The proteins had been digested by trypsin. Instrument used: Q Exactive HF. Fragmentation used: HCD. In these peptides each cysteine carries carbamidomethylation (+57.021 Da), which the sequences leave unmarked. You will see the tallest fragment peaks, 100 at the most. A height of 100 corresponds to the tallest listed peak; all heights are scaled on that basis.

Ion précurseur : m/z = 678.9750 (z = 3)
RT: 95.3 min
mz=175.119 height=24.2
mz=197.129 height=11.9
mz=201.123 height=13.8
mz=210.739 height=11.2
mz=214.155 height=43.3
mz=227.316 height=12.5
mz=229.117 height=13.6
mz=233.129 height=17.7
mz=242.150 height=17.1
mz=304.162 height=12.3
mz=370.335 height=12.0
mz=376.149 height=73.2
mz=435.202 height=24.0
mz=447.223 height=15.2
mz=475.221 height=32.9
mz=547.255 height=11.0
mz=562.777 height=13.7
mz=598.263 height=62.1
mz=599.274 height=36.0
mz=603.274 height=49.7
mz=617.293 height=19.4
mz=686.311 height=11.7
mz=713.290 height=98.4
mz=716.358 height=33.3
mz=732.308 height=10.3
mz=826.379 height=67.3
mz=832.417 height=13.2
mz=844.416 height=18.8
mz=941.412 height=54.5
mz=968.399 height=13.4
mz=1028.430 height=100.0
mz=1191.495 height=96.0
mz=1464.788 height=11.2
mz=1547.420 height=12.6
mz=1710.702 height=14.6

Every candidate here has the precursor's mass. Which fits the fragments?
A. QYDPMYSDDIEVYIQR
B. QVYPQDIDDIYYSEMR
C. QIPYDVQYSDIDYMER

Candidate C, QIPYDVQYSDIDYMER.

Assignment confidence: firm
What each peak is: 1028.430: y8, 713.290: y5, 1191.495: y9, 376.149: int PYD, 826.379: y6, 598.263: y4, 941.412: y7, 603.274: int PYDVQ, 214.155: a2, 599.274: b5-H2O, 716.358: b6, 475.221: int PYDV, 175.119: y1, 435.202: y3, 617.293: b5, 844.416: b7, 242.150: b2, 201.123: int DI-CO, 229.117: int DI, 304.162: y2